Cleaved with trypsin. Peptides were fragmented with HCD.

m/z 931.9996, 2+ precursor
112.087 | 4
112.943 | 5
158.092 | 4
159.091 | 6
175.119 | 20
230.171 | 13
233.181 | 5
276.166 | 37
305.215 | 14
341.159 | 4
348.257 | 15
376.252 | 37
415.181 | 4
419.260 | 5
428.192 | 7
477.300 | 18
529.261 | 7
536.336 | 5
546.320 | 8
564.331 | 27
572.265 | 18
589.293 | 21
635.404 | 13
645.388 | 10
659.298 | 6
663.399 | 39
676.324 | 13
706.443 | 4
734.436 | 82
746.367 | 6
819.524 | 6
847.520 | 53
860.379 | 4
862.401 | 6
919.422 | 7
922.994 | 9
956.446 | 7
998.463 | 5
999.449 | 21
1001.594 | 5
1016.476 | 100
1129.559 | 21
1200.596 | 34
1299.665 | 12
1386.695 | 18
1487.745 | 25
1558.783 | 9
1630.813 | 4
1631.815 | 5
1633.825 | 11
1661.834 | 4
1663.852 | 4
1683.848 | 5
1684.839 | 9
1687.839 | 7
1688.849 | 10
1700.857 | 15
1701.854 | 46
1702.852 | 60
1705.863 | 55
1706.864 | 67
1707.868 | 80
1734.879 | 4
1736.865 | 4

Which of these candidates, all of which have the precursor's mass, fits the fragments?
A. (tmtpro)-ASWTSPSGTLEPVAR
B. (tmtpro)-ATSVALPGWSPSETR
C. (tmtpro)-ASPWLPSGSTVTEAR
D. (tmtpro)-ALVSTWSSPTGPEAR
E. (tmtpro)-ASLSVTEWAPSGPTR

The answer is (tmtpro)-ATSVALPGWSPSETR, option B.

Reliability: 0.99
Peak identities:
1016.476: y9
734.436: b5
847.520: b6
663.399: b4
376.252: b1
276.166: y2
1200.596: y11
564.331: b3
1487.745: y14
589.293: y5
1129.559: y10
999.449: y9-NH3
175.119: y1
1386.695: y13
477.300: b2
572.265: y5-NH3
348.257: a1
305.215: tag ion
635.404: a4
676.324: y6
1299.665: y12
645.388: b4-H2O
922.994: prec-H2O 2+
546.320: b3-H2O
919.422: y8
428.192: int PGWS
819.524: a6
659.298: y6-NH3
862.401: y7
159.091: imm(W)
998.463: y9-H2O
536.336: a3
1001.594: b8
706.443: a5
158.092: y1-NH3
415.181: int PSET
112.087: imm(R-NH3)
341.159: int PGW